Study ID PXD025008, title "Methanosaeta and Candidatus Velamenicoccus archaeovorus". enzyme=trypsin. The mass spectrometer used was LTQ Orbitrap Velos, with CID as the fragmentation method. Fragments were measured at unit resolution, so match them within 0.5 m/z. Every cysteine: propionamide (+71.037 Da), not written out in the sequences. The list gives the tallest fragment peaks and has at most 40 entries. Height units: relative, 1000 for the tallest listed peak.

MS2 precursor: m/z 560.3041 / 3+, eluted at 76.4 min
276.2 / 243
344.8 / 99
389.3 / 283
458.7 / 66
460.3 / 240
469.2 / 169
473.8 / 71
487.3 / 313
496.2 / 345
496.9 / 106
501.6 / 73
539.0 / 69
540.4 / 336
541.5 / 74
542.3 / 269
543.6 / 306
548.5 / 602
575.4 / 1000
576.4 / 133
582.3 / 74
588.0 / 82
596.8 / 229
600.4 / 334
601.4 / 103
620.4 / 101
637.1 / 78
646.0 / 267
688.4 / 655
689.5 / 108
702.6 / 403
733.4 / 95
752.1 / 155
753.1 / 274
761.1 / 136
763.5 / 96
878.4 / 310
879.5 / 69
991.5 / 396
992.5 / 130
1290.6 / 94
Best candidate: SAQTVIYDILDALTR - 99%
Mods: none; Formula: C74H123N19O25; Calculated mass: 1677.8938 Da; Share of listed intensity explained: 79%; Backbone bonds with an ion: 11 of 14; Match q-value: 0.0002; Stretches of unproven order: S1-A2, Q3-V5
Peak assignments:
276.2  y2
389.3  y3
460.3  y4
575.4  y5
688.4  y6
344.8  y6²⁺
458.7  y8²⁺
540.4  y9²⁺
596.8  y10²⁺
761.1  y13²⁺
600.4  b6
763.5  b7
878.4  b8
991.5  b9
496.2  b9²⁺
1290.6  b12
646.0  b12²⁺
702.6  b13²⁺
753.1  b14²⁺
588.0  y10-H2O²⁺
752.1  y13-H2O²⁺
469.2  b5-H2O
582.3  b6-H2O
487.3  b5 or b9-H2O²⁺
576.4  y5 isotope
601.4  b6 isotope
689.5  y6 isotope
879.5  b8 isotope
992.5  b9 isotope